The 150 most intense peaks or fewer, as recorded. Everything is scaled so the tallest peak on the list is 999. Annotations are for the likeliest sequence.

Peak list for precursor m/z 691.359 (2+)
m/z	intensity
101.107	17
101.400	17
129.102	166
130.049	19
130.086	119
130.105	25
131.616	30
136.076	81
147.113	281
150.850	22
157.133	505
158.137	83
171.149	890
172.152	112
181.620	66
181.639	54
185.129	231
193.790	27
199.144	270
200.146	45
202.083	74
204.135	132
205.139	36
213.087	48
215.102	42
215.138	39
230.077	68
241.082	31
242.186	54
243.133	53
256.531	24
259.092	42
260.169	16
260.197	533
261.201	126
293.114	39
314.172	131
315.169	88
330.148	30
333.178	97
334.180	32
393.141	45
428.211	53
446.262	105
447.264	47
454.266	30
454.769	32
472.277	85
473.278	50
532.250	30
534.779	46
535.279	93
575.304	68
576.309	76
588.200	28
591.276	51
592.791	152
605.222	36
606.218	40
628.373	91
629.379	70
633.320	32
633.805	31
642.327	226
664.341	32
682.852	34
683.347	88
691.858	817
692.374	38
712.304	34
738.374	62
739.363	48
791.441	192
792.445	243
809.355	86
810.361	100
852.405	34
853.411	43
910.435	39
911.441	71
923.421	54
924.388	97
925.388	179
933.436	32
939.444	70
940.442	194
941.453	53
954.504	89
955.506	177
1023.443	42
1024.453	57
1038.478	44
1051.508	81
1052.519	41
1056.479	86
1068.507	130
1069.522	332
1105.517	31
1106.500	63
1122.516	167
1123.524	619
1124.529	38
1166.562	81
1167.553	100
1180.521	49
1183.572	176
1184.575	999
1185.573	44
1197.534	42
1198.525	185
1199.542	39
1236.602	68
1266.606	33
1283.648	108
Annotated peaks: immonium K 101.11, y1-H2O 129.10, y1-NH3 130.09, y1-H2O+i 130.11, immonium Y 136.08, y1 147.11, a2 171.15, a2+i 172.15, b2 199.14, b2+i 200.15, y2-H2O 242.19, y2 260.20, y2+i 261.20, b3 314.17, int. DNY 393.14, b4 428.21, y4-H2O 454.27, y4 472.28, y4+i 473.28, int. YRPD 532.25, y8(2+) 534.78, b5 591.28, y5 628.37, y5+i 629.38, parent-NH3(2+) 682.85, y6 791.44, b7 910.44, y7 954.50, b9 1122.52, y9 1183.57
Proposed peptides:
* VVDNYYRPDLK [confident, 99%]
Mods: none
Elemental formula: C63H96N16O19
Theoretical neutral mass: 1380.7038 Da
Share of listed intensity explained: 32%
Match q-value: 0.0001
Measured neutral mass: 1380.703 Da
Specificity: one end was not made by the enzyme
Order not fixed by the main ion series: P8-D9

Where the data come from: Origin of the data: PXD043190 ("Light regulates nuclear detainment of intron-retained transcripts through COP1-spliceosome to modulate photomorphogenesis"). Biological source: Arabidopsis thaliana. Experimental condition: genotype: DCS1 overexpression (YFP tag); treatment: immunoprecipitation bait DCS1 (YFP tag). The protease used was trypsin. Fragment spectra were generated by HCD and measured on Orbitrap Fusion.